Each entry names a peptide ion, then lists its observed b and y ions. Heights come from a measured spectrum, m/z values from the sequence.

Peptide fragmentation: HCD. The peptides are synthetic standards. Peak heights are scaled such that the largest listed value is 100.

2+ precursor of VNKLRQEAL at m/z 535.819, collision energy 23
BEGIN PEAKS
MZ = 132.10 I = 5 assignment = y(1);
MZ = 203.14 I = 7 assignment = y(2);
MZ = 214.12 I = 16 assignment = b(2);
MZ = 342.21 I = 5 assignment = b(3);
MZ = 429.26 I = 32 assignment = y(7)^2;
MZ = 434.75 I = 29 assignment = b(7)^2;
MZ = 455.30 I = 6 assignment = b(4);
MZ = 460.24 I = 2 assignment = y(4);
MZ = 470.27 I = 100 assignment = b(8)^2;
MZ = 486.29 I = 46 assignment = y(8)^2;
MZ = 611.40 I = 5 assignment = b(5);
MZ = 616.34 I = 17 assignment = y(5);
MZ = 729.43 I = 33 assignment = y(6);
MZ = 739.46 I = 4 assignment = b(6);
MZ = 857.52 I = 23 assignment = y(7);
MZ = 868.50 I = 7 assignment = b(7);
MZ = 939.54 I = 4 assignment = b(8);
MZ = 971.56 I = 3 assignment = y(8)
END PEAKS

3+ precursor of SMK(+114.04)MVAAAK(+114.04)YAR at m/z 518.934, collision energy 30
BEGIN PEAKS
MZ = 175.12 I = 30 assignment = y(1);
MZ = 219.08 I = 12 assignment = b(2);
MZ = 231.11 I = 7 assignment = b(3)^2;
MZ = 246.16 I = 29 assignment = y(2);
MZ = 326.18 I = 26 assignment = y(4)^2;
MZ = 361.70 I = 47 assignment = y(5)^2;
MZ = 381.69 I = 8 assignment = b(6)^2;
MZ = 409.22 I = 100 assignment = y(3);
MZ = 432.74 I = 17 assignment = y(7)^2;
MZ = 461.22 I = 21 assignment = b(3);
MZ = 592.26 I = 26 assignment = b(4);
MZ = 651.36 I = 84 assignment = y(4);
MZ = 668.86 I = 52 assignment = y(10)^2;
MZ = 691.33 I = 28 assignment = b(5);
MZ = 722.39 I = 94 assignment = y(5);
MZ = 762.36 I = 27 assignment = b(6);
MZ = 793.43 I = 79 assignment = y(6);
MZ = 833.40 I = 22 assignment = b(7);
MZ = 864.47 I = 67 assignment = y(7);
MZ = 963.54 I = 34 assignment = y(8);
MZ = 1094.58 I = 10 assignment = y(9)
END PEAKS

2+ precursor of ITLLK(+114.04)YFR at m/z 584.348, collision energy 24
BEGIN PEAKS
MZ = 175.12 I = 15 assignment = y(1);
MZ = 215.14 I = 52 assignment = b(2);
MZ = 322.19 I = 20 assignment = y(2);
MZ = 328.22 I = 17 assignment = b(3);
MZ = 364.20 I = 3 assignment = y(4)^2;
MZ = 420.74 I = 13 assignment = y(5)^2;
MZ = 441.31 I = 11 assignment = b(4);
MZ = 477.28 I = 92 assignment = y(6)^2;
MZ = 485.25 I = 46 assignment = y(3);
MZ = 527.81 I = 53 assignment = y(7)^2;
MZ = 683.45 I = 20 assignment = b(5);
MZ = 727.39 I = 84 assignment = y(4);
MZ = 840.47 I = 77 assignment = y(5);
MZ = 846.51 I = 10 assignment = b(6);
MZ = 953.56 I = 100 assignment = y(6);
MZ = 993.58 I = 9 assignment = b(7);
MZ = 1054.60 I = 36 assignment = y(7)
END PEAKS

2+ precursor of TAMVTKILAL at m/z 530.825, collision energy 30
BEGIN PEAKS
MZ = 132.10 I = 34 assignment = y(1);
MZ = 173.09 I = 100 assignment = b(2);
MZ = 203.14 I = 32 assignment = y(2);
MZ = 304.13 I = 43 assignment = b(3);
MZ = 316.22 I = 3 assignment = y(3);
MZ = 373.22 I = 1 assignment = b(7)^2;
MZ = 403.20 I = 12 assignment = b(4);
MZ = 429.31 I = 2 assignment = y(4);
MZ = 444.78 I = 6 assignment = y(8)^2;
MZ = 504.25 I = 6 assignment = b(5);
MZ = 557.40 I = 12 assignment = y(5);
MZ = 632.34 I = 4 assignment = b(6);
MZ = 658.45 I = 69 assignment = y(6);
MZ = 745.43 I = 18 assignment = b(7);
MZ = 757.52 I = 51 assignment = y(7);
MZ = 858.51 I = 13 assignment = b(8);
MZ = 888.56 I = 36 assignment = y(8);
MZ = 929.55 I = 9 assignment = b(9);
MZ = 959.60 I = 3 assignment = y(9)
END PEAKS

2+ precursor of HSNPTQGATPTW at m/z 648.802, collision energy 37
BEGIN PEAKS
MZ = 205.10 I = 57 assignment = y(1);
MZ = 225.10 I = 37 assignment = b(2);
MZ = 306.14 I = 100 assignment = y(2);
MZ = 333.15 I = 3 assignment = b(6)^2;
MZ = 339.14 I = 60 assignment = b(3);
MZ = 361.66 I = 16 assignment = b(7)^2;
MZ = 403.20 I = 91 assignment = y(3);
MZ = 436.19 I = 5 assignment = b(4);
MZ = 447.71 I = 4 assignment = b(9)^2;
MZ = 504.25 I = 15 assignment = y(4);
MZ = 537.24 I = 20 assignment = b(5);
MZ = 665.30 I = 21 assignment = b(6);
MZ = 722.32 I = 31 assignment = b(7);
MZ = 793.36 I = 46 assignment = b(8);
MZ = 894.41 I = 39 assignment = b(9);
MZ = 1092.51 I = 3 assignment = b(11)
END PEAKS

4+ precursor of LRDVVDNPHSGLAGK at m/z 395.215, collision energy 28
BEGIN PEAKS
MZ = 147.11 I = 8 assignment = y(1);
MZ = 193.11 I = 6 assignment = b(3)^2;
MZ = 204.13 I = 11 assignment = y(2);
MZ = 242.65 I = 3 assignment = b(4)^2;
MZ = 270.19 I = 3 assignment = b(2);
MZ = 275.17 I = 9 assignment = y(3);
MZ = 335.19 I = 22 assignment = y(7)^2;
MZ = 383.71 I = 58 assignment = y(8)^2;
MZ = 385.22 I = 56 assignment = b(3);
MZ = 440.74 I = 8 assignment = y(9)^2;
MZ = 445.28 I = 5 assignment = y(5);
MZ = 484.29 I = 100 assignment = b(4);
MZ = 488.92 I = 3 assignment = y(14)^3;
MZ = 498.25 I = 49 assignment = y(10)^2;
MZ = 532.31 I = 23 assignment = y(6);
MZ = 547.78 I = 10 assignment = y(11)^2;
MZ = 583.36 I = 7 assignment = b(5);
MZ = 595.80 I = 1 assignment = b(11)^2;
MZ = 652.34 I = 1 assignment = b(12)^2;
MZ = 669.37 I = 11 assignment = y(7);
MZ = 698.38 I = 5 assignment = b(6);
MZ = 766.42 I = 17 assignment = y(8)
END PEAKS

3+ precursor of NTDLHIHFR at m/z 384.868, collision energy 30
BEGIN PEAKS
MZ = 175.12 I = 26 assignment = y(1);
MZ = 216.10 I = 4 assignment = b(2);
MZ = 230.13 I = 28 assignment = y(3)^2;
MZ = 286.67 I = 14 assignment = y(4)^2;
MZ = 322.19 I = 43 assignment = y(2);
MZ = 355.20 I = 87 assignment = y(5)^2;
MZ = 411.74 I = 42 assignment = y(6)^2;
MZ = 459.25 I = 100 assignment = y(3);
MZ = 469.25 I = 18 assignment = y(7)^2;
MZ = 519.78 I = 10 assignment = y(8)^2;
MZ = 572.33 I = 84 assignment = y(4);
MZ = 709.39 I = 24 assignment = y(5);
MZ = 822.47 I = 3 assignment = y(6)
END PEAKS

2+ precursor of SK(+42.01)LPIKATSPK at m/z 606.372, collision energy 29
BEGIN PEAKS
MZ = 147.11 I = 2 assignment = y(1);
MZ = 244.17 I = 13 assignment = y(2);
MZ = 258.14 I = 82 assignment = b(2);
MZ = 331.20 I = 3 assignment = y(3);
MZ = 371.23 I = 33 assignment = b(3);
MZ = 421.26 I = 9 assignment = y(8)^2;
MZ = 432.25 I = 2 assignment = y(4);
MZ = 477.80 I = 15 assignment = y(9)^2;
MZ = 503.28 I = 5 assignment = y(5);
MZ = 562.86 I = 3 assignment = y(10)^2;
MZ = 581.37 I = 1 assignment = b(5);
MZ = 631.38 I = 6 assignment = y(6);
MZ = 744.46 I = 3 assignment = y(7);
MZ = 780.50 I = 2 assignment = b(7);
MZ = 841.51 I = 100 assignment = y(8);
MZ = 881.55 I = 2 assignment = b(8);
MZ = 954.60 I = 29 assignment = y(9);
MZ = 968.58 I = 5 assignment = b(9)
END PEAKS

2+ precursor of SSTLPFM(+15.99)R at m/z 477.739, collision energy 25
BEGIN PEAKS
MZ = 175.07 I = 5 assignment = b(2);
MZ = 276.12 I = 13 assignment = b(3);
MZ = 283.64 I = 22 assignment = y(4)^2;
MZ = 340.18 I = 5 assignment = y(5)^2;
MZ = 389.20 I = 3 assignment = b(4);
MZ = 390.71 I = 1 assignment = y(6)^2;
MZ = 469.22 I = 3 assignment = y(3);
MZ = 566.28 I = 100 assignment = y(4);
MZ = 679.36 I = 12 assignment = y(5);
MZ = 780.41 I = 9 assignment = y(6)
END PEAKS

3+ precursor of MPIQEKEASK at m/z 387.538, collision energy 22
BEGIN PEAKS
MZ = 410.21 I = 1 assignment = y(7)^2;
MZ = 434.22 I = 1 assignment = y(4);
MZ = 466.76 I = 9 assignment = y(8)^2;
MZ = 515.28 I = 100 assignment = y(9)^2;
MZ = 691.36 I = 2 assignment = y(6);
MZ = 819.42 I = 5 assignment = y(7)
END PEAKS